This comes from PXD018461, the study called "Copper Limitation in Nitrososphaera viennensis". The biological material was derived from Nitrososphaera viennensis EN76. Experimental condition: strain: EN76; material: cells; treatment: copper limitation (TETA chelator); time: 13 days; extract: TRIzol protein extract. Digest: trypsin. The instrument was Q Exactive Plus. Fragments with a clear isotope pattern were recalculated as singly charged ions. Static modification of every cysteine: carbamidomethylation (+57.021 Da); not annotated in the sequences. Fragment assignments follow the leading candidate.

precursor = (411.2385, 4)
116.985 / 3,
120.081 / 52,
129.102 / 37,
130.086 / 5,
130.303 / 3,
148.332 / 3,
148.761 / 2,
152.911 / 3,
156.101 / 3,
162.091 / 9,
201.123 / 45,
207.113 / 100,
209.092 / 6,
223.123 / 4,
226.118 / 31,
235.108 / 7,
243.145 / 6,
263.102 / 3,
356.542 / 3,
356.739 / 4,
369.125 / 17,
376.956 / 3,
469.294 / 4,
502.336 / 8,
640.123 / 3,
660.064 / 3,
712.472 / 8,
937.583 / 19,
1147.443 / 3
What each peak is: immonium F = 120.081 | y(1)-H2O = 129.102 | y(1)-NH3 = 130.086 | a(2) = 207.113 | internal PGA = 226.118 | b(2) = 235.108 | internal NK = 243.145 | internal FD = 263.102 | y(6)²⁺ = 356.739 | y(9)²⁺ = 469.294 | y(4) = 502.336 | y(6) = 712.472 | y(9) = 937.583
Suggested sequence: SFDINKPGAPIKQVK (prob. 0.90)
Modified residues: none | Formula: C75H124N20O21 | Protein's organism: Nitrososphaera viennensis | Residues the ladder does not order: S1-F2, D3-K6, P7-A9, P10-I11, K12-K15